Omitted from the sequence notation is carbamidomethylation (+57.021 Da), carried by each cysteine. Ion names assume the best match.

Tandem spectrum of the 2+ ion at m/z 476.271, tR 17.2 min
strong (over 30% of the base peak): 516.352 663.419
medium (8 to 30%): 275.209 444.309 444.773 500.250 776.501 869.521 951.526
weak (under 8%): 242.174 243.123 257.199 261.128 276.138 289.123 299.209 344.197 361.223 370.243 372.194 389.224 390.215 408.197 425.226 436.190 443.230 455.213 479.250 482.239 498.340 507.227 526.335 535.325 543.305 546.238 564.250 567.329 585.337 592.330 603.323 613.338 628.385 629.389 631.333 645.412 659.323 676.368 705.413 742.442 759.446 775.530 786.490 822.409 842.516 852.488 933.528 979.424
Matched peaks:
275.209 → y2
516.352 → y5
663.419 → y6
776.501 → y7
289.123 → b2
436.190 → b3
507.227 → b4
564.250 → b5
257.199 → y2-H2O
372.194 → b3-CH4SO
443.230 → b4-CH4SO
500.250 → b5-CH4SO
546.238 → b5-H2O
613.338 → b6-CH4SO
659.323 → b6-H2O
261.128 → a2
408.197 → a3
299.209 → internal GIK
370.243 → internal AGIK
Leading candidate: [Formyl]-M[Oxidation]IFAGIKK
Chance of being right: 0.90
Elemental formula: C44H74N10O11S
Explained intensity: 59%
Cleavages seen: 6 of 7
Stretches of unproven order: none

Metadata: The analysed material came from Mus musculus. Experimental condition: extract: BONCAT-labelled protein enrichment (DBCO beads). The digesting enzyme was trypsin. Measurements were performed with timsTOF Pro as the instrument.